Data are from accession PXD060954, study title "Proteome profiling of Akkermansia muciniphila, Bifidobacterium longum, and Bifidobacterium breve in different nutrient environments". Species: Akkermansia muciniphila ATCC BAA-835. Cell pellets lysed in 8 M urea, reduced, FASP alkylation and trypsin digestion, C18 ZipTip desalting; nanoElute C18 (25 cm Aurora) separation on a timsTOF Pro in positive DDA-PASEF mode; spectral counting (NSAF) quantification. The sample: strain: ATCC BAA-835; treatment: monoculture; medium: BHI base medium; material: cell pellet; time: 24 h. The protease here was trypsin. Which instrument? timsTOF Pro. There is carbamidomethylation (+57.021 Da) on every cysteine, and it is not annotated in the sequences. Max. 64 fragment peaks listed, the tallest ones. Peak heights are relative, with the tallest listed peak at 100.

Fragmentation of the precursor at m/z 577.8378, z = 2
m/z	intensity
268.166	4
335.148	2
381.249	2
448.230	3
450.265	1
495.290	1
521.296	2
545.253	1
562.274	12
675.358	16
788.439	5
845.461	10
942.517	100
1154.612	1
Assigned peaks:
- int PGI, 268.166
- y2, 335.148
- int PGIL, 381.249
- y3, 448.230
- int PGILN, 495.290
- y9++, 521.296
- y4-NH3, 545.253
- y4, 562.274
- y5, 675.358
- y6, 788.439
- y7, 845.461
- y8, 942.517
Peptide: LVPGILNLCR
Posterior probability: 99%
Elemental formula: C51H91N15O13S
Precursor error: -2.7 ppm
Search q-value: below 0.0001
Species: Akkermansia muciniphila
Order not shown by the fragments: C9-R10